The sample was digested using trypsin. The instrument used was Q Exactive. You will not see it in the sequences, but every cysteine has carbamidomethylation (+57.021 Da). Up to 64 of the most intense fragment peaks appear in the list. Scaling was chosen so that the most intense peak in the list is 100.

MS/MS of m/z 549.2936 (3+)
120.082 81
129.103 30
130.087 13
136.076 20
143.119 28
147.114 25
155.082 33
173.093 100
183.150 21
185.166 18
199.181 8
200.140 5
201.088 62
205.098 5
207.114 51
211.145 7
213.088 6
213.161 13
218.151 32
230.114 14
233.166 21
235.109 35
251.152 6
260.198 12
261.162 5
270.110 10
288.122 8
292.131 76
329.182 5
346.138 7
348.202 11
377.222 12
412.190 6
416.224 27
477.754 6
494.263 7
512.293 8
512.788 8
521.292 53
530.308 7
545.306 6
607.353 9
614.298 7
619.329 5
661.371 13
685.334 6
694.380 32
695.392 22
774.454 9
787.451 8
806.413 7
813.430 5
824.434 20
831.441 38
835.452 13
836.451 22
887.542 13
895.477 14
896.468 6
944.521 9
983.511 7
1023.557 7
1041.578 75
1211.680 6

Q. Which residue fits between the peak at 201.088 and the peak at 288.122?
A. The difference is 87.034, which corresponds to serine (S), residue mass 87.032.

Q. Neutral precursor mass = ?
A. That works out to 1644.859 Da: (m/z − 1.00728) × 3.

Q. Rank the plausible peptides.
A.
1. AESFGIPLHSLFEAK, 99%

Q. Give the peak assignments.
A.
- y1 +K, 147.114
- y2 +A, 218.151
- y4 +FE, 494.263
- y5 +L, 607.353
- y6 +S, 694.380
- y7 +H, 831.441
- y7^2, 416.224
- y8 +L, 944.521
- y9 +P, 1041.578
- y9^2, 521.292
- y11 +GI, 1211.680
- b2 +AE, 201.088
- b3 +S, 288.122
- y1-18, 129.103
- y1-17, 130.087
- y2-18, 200.140
- y3-18, 329.182
- y7-18, 813.430
- b3-18, 270.110
- a2, 173.093
- IP-28 internal, 183.150
- FG internal, 205.098
- SF-28 internal, 207.114
- IP internal, 211.145
- LF-28 internal, 233.166
- SF internal, 235.109
- LH internal, 251.152
- LF internal, 261.162
- SFG internal, 292.131
- PLH internal, 348.202
- PLHSLF internal, 695.392
- immonium F, 120.082

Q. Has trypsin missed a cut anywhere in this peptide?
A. Missed sites: 0.

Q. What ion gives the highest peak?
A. Identity of m/z 173.093: a2 - the first 2 residues (AE), charge 1+, minus CO.

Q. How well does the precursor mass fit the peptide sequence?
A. Theory gives m/z 549.2910; the error is then +4.7 ppm.

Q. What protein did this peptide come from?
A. SUMO-activating enzyme subunit 2 (SAE2, Q9SJT1), residues 355 to 369 (not unique: other genes encoding it, 4).